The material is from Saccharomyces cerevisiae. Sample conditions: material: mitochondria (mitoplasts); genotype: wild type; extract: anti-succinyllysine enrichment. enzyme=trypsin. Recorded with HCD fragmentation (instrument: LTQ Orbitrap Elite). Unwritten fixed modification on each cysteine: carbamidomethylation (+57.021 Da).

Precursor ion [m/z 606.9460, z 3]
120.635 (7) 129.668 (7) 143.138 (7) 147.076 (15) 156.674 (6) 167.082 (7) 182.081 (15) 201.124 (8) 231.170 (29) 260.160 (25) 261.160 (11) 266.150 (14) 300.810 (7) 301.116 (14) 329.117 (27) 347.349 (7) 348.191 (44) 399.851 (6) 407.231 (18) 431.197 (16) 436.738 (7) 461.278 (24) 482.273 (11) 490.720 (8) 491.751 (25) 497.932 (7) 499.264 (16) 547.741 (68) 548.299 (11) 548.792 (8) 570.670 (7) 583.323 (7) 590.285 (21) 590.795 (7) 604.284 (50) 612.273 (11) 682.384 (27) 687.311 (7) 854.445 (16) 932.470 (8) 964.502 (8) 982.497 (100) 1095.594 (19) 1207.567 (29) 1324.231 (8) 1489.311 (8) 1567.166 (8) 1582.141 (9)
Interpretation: TGHGHVNYNNIPSVM(ox)Y
Confidence: 90%
Modified residues: oxidation on M15
Precursor error: +0.4 ppm
Share of listed intensity explained: 27%
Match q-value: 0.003
Protein match: Dihydrolipoyl dehydrogenase, mitochondrial (LPD1, P09624)
Peptide ends: one end was not made by the enzyme
Peaks accounted for: y1 = 182.081, y2 = 329.117, internal PSVM(ox) = 431.197, b9++ = 490.720, b10++ = 547.741, b11++ = 604.284, y5 = 612.273, b11 = 1207.567